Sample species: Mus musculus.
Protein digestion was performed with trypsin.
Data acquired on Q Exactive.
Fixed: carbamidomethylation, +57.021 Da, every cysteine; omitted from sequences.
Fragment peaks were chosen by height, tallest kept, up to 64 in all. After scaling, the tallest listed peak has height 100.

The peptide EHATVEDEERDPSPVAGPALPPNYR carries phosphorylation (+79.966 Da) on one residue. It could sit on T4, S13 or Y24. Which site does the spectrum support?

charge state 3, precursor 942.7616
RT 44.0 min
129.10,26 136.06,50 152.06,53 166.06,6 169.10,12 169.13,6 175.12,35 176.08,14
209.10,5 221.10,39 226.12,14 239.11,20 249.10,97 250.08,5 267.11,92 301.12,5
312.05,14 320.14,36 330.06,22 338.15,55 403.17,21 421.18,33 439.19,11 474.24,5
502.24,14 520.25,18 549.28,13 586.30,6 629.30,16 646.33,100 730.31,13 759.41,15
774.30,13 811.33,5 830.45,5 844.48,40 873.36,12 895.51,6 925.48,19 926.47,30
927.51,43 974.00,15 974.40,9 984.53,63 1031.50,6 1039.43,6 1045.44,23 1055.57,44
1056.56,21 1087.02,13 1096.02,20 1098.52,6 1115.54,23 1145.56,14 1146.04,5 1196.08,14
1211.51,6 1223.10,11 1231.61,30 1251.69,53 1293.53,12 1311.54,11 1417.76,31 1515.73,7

It sits on S13: EHATVEDEERDPS[+79.9663]PVAGPALPPNYR. Placement on S13 fits b4 at 439.19, b11 at 1311.54 and y14 at 1515.73; placement on T4 does not. Placement on S13 fits y5 at 646.33, y9 at 984.53 and y12 at 1251.69; placement on Y24 does not.

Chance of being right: 99%
Assignments: y1 (175.12), y4 (549.28), y5 (646.33), y6 (759.41), y7 (830.45), y8 (927.51), y9 (984.53), y10 (1055.57), y12 (1251.69), y14 (1515.73), b2 (267.11), b3 (338.15), b4 (439.19), b11 (1311.54), y5-17 (629.30), y14-98 (1417.76), y18-98^2 (974.00), y19-98^2 (1031.50), y20-98^2 (1096.02), y21-98^2 (1145.56), y23-98^2 (1231.61), b2-18 (249.10), b3-18 (320.14), b4-18 (421.18), b5-18 (520.25), b11-18 (1293.53), a2 (239.11), PA internal (169.10), HA internal (209.10), AGP internal (226.12)